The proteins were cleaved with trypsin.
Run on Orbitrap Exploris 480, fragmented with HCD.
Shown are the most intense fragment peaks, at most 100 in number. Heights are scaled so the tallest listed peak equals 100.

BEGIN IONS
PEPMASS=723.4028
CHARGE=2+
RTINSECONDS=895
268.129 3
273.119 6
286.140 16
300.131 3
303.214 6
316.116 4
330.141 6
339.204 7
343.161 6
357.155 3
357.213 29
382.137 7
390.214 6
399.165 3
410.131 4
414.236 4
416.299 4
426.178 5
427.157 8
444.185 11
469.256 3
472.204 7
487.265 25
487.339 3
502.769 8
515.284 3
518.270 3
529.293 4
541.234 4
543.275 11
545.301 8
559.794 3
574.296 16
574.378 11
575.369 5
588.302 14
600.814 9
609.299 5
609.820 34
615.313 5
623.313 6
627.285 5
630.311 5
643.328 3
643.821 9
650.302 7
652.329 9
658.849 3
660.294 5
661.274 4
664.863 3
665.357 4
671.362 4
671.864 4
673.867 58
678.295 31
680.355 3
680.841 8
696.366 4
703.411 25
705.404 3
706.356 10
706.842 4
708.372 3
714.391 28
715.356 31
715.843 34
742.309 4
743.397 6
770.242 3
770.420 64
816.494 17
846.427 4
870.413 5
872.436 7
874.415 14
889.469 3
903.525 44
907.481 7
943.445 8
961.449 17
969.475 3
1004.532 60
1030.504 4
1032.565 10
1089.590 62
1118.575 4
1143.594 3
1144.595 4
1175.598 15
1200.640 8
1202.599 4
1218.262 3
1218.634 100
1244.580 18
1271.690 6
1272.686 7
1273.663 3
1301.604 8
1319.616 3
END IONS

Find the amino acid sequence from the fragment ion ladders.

In neutral form, the 2+ precursor at m/z 723.4028 has a mass of 1444.791 Da.

From a start of water plus a proton (19.018), the y ions read from the C-terminal end:
y2 303.214: +284.196 = a gap that may be K + R (this step gives no order)
y3 416.299: +113.085 = L/I
y4 487.339: +71.040 = A
y6 703.411: +216.072 = a gap that may be D + T, or E + S (this step gives no order)
y7 816.494: +113.083 = L/I
y8 903.525: +87.031 = S
y9 1032.565: +129.040 = E
y10 1089.590: +57.025 = G
y11 1218.634: +129.044 = E
Gap from the last y ion to MH+: 227.16 = a gap that may be K + V (this step gives no order)

Series: b; read from: N-terminus; start: a proton (1.007):
b 357.213: +356.206 = an unassigned stretch
b 414.236: +57.023 = G
b 543.275: +129.039 = E
b 630.311: +87.036 = S
b 743.397: +113.086 = L/I
b 872.436: +129.039 = E
b 1030.504: +158.068 = a gap that may be A + S, or G + T (this step gives no order)
b 1143.594: +113.090 = L/I
b 1271.690: +128.096 = K
What remains between the final b ion and the whole peptide (MH+, less water)? 156.10 = R

Given the precursor mass, the b ion at 872.436 and the y ion at 487.339 break bonds that are 87.03 apart: S

These steps get as far as <227.16>EGESLESALKR, leaving the gaps open. Read L as L or I.

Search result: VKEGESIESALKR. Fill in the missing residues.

VK weighs 227.163, for the gap of 227.16.
Calculated mass 1444.789 Da; observed 1444.791 Da.

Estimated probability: 99%
Ion assignments: 303.214 = y_2, 416.299 = y_3, 487.339 = y_4, 703.411 = y_6, 816.494 = y_7, 903.525 = y_8, 1032.565 = y_9, 1089.590 = y_10, 545.301 = y_10++, 1218.634 = y_11, 609.820 = y_11++, 673.867 = y_12++, 357.213 = b_3, 414.236 = b_4, 543.275 = b_5, 630.311 = b_6, 743.397 = b_7, 872.436 = b_8, 1030.504 = b_10, 1143.594 = b_11, 1271.690 = b_12, 600.814 = y_11-H2O++, 664.863 = y_12-H2O++, 665.357 = y_12-NH3++, 339.204 = b_3-H2O, 515.284 = a_5, 714.391 = prec-H2O++, 316.116 = EGE internal, 1144.595 = b_11 isotope, 1272.686 = b_12 isotope